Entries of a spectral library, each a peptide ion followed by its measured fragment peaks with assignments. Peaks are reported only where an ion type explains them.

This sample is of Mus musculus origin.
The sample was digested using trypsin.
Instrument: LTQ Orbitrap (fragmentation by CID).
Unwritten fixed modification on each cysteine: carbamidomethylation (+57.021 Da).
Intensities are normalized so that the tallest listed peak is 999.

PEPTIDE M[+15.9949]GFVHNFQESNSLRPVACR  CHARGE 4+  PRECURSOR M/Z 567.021
352.132 50 b3
425.189 49 b7^2+
479.766 74 y8^2+
480.705 37 b8-NH3^2+
489.218 109 b8^2+
521.927 33 y13^3+
536.787 136 y9^2+
551.022 707 p-CH4SO^4+
551.272 999 p-CH4SO^4+ isotope
553.739 64 b9^2+
580.303 239 y10^2+
605.628 56 y15^3+
635.819 31 y11-H2O^2+
636.318 34 y11-H2O^2+ isotope
638.651 203 y16^3+
644.824 400 y11^2+
687.674 104 y17^3+
700.341 32 y12-NH3^2+
706.681 123 y18^3+
708.853 229 y12^2+
782.388 62 y13^2+
839.409 41 y14^2+
959.425 38 b8-H2O
Estimated probability: 0.99